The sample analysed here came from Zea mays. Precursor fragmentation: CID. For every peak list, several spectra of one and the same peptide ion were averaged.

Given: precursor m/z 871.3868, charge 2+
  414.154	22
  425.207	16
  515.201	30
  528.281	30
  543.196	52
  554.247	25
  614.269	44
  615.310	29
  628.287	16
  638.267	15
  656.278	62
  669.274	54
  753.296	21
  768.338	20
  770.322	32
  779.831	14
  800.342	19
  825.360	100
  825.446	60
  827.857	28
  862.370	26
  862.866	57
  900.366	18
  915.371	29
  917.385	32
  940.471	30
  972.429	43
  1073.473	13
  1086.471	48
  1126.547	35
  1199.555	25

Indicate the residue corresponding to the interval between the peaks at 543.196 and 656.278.
A difference of 113.082 is observed; it matches leucine or isoleucine (L/I), residue mass 113.084.

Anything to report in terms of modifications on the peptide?
No.

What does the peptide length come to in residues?
15 residues long.

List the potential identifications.
SPNDELNFGVDESYR - near certain

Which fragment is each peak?
y7 825.360, b6 656.278, precursor-NH3(2+) 862.866, y5 669.274, b5 543.196, y9 1086.471, y8 972.429, b8 917.385, b7 770.322, a5 515.201, y14(2+) 827.857, precursor-H2O(2+) 862.370, y10 1199.555, y4 554.247, b4 414.154, b7-NH3 753.296, y6 768.338, b8-NH3 900.366, a6 628.287, y3 425.207, b6-H2O 638.267, b10 1073.473

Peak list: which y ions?
y3, y4, y5, y6, y7, y8, y9, y10 and y14.

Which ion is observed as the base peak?
m/z 825.360, ion y7, the last 7 residues (GVDESYR), charge 1+.

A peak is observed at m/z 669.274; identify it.
You are looking at y5 at m/z 669.274, which corresponds to the last 5 residues (DESYR), charge 1+.

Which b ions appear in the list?
b4, b5, b6, b7, b8 and b10.